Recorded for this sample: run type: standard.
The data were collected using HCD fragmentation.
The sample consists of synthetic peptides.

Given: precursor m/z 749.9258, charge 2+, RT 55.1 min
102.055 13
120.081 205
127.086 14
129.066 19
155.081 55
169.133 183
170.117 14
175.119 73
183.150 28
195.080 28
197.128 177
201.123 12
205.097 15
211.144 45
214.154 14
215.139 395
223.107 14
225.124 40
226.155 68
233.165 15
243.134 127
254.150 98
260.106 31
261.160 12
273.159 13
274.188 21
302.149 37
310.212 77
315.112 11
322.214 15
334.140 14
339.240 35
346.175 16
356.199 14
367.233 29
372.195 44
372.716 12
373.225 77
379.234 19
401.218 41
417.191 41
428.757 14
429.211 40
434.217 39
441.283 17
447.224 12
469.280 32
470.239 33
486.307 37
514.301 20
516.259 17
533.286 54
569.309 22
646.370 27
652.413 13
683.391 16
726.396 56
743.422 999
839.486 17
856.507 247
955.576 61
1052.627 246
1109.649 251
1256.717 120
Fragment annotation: 102.06 (a1); 120.08 (imm(F)); 127.09 (GP-CO internal); 155.08 (GP internal); 169.13 (PV-CO internal); 175.12 (y1); 183.15 (LP-CO internal); 197.13 (PV internal); 205.10 (FG internal); 211.14 (LP internal); 215.14 (a2); 225.12 (b2-H2O); 233.17 (IF-CO internal); 243.13 (b2); 254.15 (GPV internal); 260.11 (VC[+57.0215] internal); 261.16 (IF internal); 274.19 (y2); 302.15 (FGP internal); 310.21 (PVL internal); 367.23 (GPVL internal); 372.20 (b3-H2O); 401.22 (FGPV internal); 417.19 (y3-NH3); 428.76 (y7++); 429.21 (b4-H2O); 434.22 (y3); 447.22 (b4); 516.26 (y4-NH3); 533.29 (y4); 569.31 (PIVC[+57.0215]V internal); 646.37 (y5); 726.40 (y6-NH3); 743.42 (y6); 839.49 (y7-NH3); 856.51 (y7); 955.58 (y8); 1052.63 (y9); 1109.65 (y10); 1256.72 (y11)
Interpretation: EIFGPVLPIVC[+57.0215]VR
How sure: 99%
Alternative assignments: none
Chemical formula: C70H115N17O17S
Theoretical neutral mass: 1497.8378 Da
Precursor mass error: -0.5 ppm
Share of listed intensity explained: 88%
Measured neutral mass: 1497.837 Da
Residues the ladder does not order: E1-I2